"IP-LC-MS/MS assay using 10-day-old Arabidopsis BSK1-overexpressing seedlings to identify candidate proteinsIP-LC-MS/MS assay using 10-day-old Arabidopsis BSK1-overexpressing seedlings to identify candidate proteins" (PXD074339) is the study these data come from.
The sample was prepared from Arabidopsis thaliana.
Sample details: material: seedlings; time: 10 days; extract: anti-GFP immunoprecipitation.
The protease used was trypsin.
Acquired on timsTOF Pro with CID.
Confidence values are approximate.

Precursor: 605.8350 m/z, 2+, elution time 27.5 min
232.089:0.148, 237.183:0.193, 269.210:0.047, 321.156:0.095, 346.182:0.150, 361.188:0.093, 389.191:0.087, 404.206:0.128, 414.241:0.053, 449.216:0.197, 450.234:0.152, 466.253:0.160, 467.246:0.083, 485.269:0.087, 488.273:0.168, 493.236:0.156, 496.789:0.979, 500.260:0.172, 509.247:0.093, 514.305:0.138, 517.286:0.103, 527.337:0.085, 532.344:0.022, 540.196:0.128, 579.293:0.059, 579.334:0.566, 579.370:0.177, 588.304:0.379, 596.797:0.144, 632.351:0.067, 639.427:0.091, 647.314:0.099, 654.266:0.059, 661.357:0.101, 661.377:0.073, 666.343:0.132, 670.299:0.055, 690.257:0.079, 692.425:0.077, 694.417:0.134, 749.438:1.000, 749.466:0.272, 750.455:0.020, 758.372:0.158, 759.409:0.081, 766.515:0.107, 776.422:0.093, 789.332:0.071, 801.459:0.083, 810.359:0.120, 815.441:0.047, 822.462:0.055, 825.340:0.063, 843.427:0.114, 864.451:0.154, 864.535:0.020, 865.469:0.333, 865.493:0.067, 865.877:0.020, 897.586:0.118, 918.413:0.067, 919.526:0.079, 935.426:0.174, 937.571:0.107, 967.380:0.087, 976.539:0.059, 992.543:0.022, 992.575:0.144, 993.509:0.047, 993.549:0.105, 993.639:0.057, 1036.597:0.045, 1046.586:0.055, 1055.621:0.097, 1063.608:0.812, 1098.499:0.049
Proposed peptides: {"FAKDGLIQYR": "high, 98%"}
Chemical formula: C56H87N15O15
Precursor error: +4.0 ppm
Intensity explained: 40%
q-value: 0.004
Neutral mass: 1209.655 Da
Residues whose order the peaks leave open: K3-D4, Q8-R10
Labelled peaks: 466.253 is y3, 579.334 is y4, 692.425 is y5, 749.438 is y6, 992.575 is y8, 496.789 is y8^2+, 1063.608 is y9, 632.351 is b6, 321.156 is y2-NH3, 449.216 is y3-NH3, 488.273 is y8-NH3^2+, 1046.586 is y9-NH3, 414.241 is int. KDGL